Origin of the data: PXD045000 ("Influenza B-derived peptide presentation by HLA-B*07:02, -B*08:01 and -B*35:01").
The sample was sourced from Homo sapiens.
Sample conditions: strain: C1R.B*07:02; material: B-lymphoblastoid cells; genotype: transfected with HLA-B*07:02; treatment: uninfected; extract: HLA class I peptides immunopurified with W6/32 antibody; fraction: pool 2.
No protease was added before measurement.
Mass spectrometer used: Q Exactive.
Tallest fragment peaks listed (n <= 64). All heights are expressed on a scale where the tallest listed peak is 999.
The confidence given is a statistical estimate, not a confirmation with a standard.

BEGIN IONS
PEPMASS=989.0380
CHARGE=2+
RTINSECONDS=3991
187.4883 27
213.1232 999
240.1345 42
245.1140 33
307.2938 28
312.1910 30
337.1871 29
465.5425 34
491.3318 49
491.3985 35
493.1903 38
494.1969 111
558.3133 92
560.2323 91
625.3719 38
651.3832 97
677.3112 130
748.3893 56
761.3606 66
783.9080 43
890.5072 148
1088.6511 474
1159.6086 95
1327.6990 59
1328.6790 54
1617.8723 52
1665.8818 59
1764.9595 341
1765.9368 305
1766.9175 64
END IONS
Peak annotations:
213.1232	y2 +PP
312.1910	y3 +V
677.3112	b6
1159.6086	b11
1327.6990	b13 +PA
748.3893	b15++ +PA
783.9080	b16++ +A
1665.8818	b17 +V
1764.9595	b18 +V
560.2323	b5-H2O
240.1345	APA internal
337.1871	APAP internal
First choice: DIDSFVPSKVAPAPAAVVPP (90%)
PTMs: none; Error: -0.2 ppm; Intensity explained: 53%; Protein match: Dihydrolipoyllysine-residue acetyltransferase component of pyruvate dehydrogenase complex, mitochondrial (DLAT, P10515); Taxon: Homo sapiens; Measured neutral mass: 1976.061 Da; Stretches of unproven order: D1-V6, P7-A11, P12-A13, P14-A15